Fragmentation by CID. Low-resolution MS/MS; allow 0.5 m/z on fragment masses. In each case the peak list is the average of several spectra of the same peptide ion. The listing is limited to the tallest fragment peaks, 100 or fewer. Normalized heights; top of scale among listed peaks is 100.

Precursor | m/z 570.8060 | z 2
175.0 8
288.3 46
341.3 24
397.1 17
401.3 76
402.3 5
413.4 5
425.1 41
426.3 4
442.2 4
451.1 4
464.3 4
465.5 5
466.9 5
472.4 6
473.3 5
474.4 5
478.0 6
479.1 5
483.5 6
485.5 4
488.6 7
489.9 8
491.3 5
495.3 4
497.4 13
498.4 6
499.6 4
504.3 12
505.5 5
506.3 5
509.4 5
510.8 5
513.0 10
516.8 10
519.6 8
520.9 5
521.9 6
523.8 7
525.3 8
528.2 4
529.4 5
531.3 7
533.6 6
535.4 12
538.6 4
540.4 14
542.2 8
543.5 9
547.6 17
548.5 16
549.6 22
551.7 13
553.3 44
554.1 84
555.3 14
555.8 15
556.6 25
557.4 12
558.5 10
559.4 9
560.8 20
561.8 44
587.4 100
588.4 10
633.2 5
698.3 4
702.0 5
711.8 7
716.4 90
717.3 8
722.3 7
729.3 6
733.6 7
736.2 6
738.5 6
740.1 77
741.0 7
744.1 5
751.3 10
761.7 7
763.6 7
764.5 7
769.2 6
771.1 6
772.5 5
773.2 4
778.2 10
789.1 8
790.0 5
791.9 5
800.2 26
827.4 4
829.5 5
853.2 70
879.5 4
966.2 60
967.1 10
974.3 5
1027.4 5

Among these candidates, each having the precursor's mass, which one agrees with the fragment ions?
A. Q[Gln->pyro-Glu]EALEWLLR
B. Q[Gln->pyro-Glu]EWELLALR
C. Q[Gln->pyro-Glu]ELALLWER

Q[Gln->pyro-Glu]EALEWLLR, labeled A.

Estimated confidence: 0.99
Explained peaks: y1 = 175.0, y2 = 288.3, y3 = 401.3, y3 13C = 402.3, b4 = 425.1, b4 13C = 426.3, b5 = 554.1, precursor-H2O++ = 561.8, y4 = 587.4, y4 13C = 588.4, y5-H2O = 698.3, y5 = 716.4, y5 13C = 717.3, b6-H2O = 722.3, b6 = 740.1, b6 13C = 741.0, y6 = 829.5, b7 = 853.2, b8 = 966.2, b8 13C = 967.1